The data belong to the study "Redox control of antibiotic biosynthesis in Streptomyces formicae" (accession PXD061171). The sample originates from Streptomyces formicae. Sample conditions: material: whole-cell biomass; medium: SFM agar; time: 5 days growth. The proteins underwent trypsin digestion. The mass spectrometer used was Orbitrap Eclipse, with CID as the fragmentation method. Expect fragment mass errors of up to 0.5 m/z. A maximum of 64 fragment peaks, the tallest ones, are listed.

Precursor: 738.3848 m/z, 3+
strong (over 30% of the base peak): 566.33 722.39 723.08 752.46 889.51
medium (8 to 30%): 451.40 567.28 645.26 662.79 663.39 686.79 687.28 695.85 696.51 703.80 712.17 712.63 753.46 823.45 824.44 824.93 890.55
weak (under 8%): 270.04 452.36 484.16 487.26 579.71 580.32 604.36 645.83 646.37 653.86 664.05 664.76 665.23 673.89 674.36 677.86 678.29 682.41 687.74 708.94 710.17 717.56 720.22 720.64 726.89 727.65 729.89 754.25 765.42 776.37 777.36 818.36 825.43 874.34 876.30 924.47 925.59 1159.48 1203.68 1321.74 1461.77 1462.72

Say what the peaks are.
451.40	y1
452.36	y1 iso1
566.33	y2
567.28	y2 iso1
604.36	b3
645.26	b10++
653.86	y9-H2O++
662.79	y9++
686.79	b11-H2O++
695.85	b11++
722.39	b12-H2O++
752.46	y3
753.46	y3 iso1
776.37	b5
777.36	b5 iso1
823.45	y4
824.44	b13++
889.51	b6
890.55	b6 iso1
924.47	y5
1461.77	b12

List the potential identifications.
- [TMTpro]-DAIGDLPGDMTAWDK[TMTpro], probability 0.99

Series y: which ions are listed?
y1, y2, y3, y4, y5 and y9.